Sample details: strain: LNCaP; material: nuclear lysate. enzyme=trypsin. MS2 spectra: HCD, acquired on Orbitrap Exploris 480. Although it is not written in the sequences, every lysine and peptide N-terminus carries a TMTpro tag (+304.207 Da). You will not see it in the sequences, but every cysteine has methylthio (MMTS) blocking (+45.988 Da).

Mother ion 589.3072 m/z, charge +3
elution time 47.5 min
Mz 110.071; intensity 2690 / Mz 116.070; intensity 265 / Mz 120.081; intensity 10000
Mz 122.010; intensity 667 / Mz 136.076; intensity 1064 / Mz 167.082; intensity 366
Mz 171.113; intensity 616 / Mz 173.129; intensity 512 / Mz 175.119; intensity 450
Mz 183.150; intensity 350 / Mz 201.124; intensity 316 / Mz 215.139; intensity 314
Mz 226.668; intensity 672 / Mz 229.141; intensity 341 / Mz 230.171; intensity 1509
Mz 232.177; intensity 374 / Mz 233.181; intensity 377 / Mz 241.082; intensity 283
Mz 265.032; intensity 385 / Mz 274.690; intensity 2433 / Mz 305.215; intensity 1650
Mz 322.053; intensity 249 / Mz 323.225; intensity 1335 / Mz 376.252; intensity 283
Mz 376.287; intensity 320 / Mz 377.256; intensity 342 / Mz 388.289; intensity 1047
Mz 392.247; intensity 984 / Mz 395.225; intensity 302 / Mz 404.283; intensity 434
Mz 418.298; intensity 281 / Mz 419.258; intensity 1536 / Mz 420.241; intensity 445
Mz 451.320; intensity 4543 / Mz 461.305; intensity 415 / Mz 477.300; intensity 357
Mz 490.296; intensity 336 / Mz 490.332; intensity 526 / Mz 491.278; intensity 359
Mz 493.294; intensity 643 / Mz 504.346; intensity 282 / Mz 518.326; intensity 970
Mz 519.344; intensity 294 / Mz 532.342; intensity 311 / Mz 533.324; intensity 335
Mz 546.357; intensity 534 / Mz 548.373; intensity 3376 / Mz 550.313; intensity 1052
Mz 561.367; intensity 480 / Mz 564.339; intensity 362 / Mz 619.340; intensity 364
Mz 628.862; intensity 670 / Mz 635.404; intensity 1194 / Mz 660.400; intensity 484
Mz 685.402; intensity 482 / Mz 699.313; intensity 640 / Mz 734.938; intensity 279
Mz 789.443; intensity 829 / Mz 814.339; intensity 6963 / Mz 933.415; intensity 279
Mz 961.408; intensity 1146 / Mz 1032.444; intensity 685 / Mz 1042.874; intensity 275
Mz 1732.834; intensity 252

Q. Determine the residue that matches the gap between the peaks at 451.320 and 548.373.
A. A difference of 97.053 is observed; it matches proline (P), residue mass 97.053.

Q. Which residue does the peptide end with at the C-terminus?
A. K = lysine.

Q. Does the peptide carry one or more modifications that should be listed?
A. None to report.

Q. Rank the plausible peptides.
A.
- STGCDFAVSPK | 99%

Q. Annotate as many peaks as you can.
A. 120.08 -> imm(F); 814.34 -> b5; 451.32 -> y1; 548.37 -> y2; 274.69 -> y2++; 305.22 -> whole tag; 635.40 -> y3; 961.41 -> b6; 550.31 -> b3; 392.25 -> b1; 1032.44 -> b7; 493.29 -> b2; 699.31 -> b4; 171.11 -> AV internal; 265.03 -> CD internal; 933.42 -> a6; 322.05 -> GCD internal

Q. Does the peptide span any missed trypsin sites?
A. No, none.

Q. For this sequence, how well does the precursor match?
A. Using the theoretical m/z of 589.3085, one obtains an error of -2.2 ppm.